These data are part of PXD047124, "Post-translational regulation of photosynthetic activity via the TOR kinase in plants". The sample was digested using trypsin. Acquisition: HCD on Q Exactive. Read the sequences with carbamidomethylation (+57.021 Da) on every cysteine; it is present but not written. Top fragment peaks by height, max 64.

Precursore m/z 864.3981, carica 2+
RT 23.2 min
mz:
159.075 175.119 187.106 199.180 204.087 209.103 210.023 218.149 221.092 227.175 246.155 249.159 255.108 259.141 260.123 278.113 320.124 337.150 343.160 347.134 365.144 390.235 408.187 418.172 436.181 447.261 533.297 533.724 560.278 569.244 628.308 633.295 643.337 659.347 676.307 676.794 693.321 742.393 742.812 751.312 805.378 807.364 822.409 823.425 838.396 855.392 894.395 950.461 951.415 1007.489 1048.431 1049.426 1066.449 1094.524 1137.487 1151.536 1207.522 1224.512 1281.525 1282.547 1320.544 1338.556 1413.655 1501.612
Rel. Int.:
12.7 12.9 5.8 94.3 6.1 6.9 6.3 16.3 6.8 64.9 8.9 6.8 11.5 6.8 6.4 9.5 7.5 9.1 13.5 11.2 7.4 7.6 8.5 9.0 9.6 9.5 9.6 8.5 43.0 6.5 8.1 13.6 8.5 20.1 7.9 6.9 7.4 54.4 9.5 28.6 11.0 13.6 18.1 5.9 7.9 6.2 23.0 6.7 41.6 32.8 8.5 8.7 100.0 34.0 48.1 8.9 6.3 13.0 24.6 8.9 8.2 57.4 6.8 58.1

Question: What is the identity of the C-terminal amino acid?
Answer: Lysine [K].

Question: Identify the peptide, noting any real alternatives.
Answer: IIYGGSAN(+0.98)GSNCSDLAK, 99%

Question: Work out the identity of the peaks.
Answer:
218.149 → y2
533.297 → y5
693.321 → y6
807.364 → y7
894.395 → y8
951.415 → y9
1066.449 → y10
533.724 → y10 2+
1137.487 → y11
569.244 → y11 2+
1224.512 → y12
1281.525 → y13
1338.556 → y14
1501.612 → y15
751.312 → y15 2+
227.175 → b2
390.235 → b3
447.261 → b4
1282.547 → b13
1048.431 → y10-H2O
1049.426 → y10-NH3
1320.544 → y14-H2O
199.180 → a2
855.392 → precursor-H2O 2+
159.075 → internal-SA
221.092 → internal-YG
278.113 → internal-YGG
365.144 → internal-YGGS

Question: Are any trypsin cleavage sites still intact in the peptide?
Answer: Zero missed sites.

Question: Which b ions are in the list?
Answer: b2, b3, b4 and b13.

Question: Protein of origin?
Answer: Triosephosphate isomerase, chloroplastic-like (LOC104219874, A0A1U7VRA4, Nicotiana sylvestris), residues 273 to 289.